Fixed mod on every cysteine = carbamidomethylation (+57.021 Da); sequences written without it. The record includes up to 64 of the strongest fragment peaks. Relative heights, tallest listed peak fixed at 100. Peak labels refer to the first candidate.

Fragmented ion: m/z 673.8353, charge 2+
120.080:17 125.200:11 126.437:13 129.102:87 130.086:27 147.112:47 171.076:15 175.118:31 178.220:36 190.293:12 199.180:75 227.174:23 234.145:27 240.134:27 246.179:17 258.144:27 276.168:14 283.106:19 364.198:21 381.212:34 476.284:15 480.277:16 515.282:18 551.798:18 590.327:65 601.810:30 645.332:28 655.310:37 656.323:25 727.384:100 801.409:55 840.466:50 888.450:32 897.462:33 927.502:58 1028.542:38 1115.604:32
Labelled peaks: 175.118 y1 +R, 476.284 y4 +STI, 590.327 y5 +N, 727.384 y6 +H, 364.198 y6 2+, 840.466 y7 +L, 927.502 y8 +S, 1028.542 y9 +T, 601.810 y11 2+ +SS, 645.332 y12 2+ +S
Best match: GSSSTSLHNSTIR, probability 99%
PTMs: none
Theoretical neutral mass: 1345.6586 Da
Precursor error: -1.9 ppm
Matched intensity: 35%
Bonds covered: 9 of 12
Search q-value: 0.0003

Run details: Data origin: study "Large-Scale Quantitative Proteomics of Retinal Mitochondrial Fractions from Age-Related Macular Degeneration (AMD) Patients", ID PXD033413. Sampled organism(s): Homo sapiens. The sample: material: retinal pigment epithelium, organelle-enriched fraction; clinical group: no AMD (Minnesota Grading System stage 1). The protein sample was treated with trypsin for digestion. Analysis was carried out on Orbitrap Fusion Lumos.